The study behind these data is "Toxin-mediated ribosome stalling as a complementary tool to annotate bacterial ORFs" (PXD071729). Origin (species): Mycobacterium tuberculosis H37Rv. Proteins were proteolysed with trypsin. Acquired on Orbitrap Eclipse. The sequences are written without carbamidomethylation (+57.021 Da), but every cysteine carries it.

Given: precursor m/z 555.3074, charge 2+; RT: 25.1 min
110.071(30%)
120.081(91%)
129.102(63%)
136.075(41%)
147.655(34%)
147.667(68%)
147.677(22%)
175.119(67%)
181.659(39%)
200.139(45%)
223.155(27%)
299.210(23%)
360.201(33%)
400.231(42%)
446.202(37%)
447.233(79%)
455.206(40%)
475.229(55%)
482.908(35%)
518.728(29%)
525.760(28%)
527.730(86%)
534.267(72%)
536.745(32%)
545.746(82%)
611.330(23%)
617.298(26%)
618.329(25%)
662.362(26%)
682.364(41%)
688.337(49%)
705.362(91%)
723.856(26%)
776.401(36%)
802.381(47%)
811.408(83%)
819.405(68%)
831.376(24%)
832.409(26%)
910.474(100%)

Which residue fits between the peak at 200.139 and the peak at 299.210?
Difference 99.071, in line with valine (V) (residue mass 99.068).

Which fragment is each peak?
- imm H, 110.071
- y1, 175.119
- b2, 200.139
- b3, 299.210
- y8-NH3^2, 447.233
- y5, 611.330
- y6, 682.364
- y7, 811.408
- y8, 910.474

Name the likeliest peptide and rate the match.
AKVEALEHGR - 0.99

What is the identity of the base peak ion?
The m/z 910.474 peak is y8, meaning the last 8 residues (VEALEHGR), charge 1+.

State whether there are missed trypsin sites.
1; cleavage was missed after K2.

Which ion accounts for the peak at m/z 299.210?
Assignment for m/z 299.210: b3, i.e. the first 3 residues (AKV), charge 1+.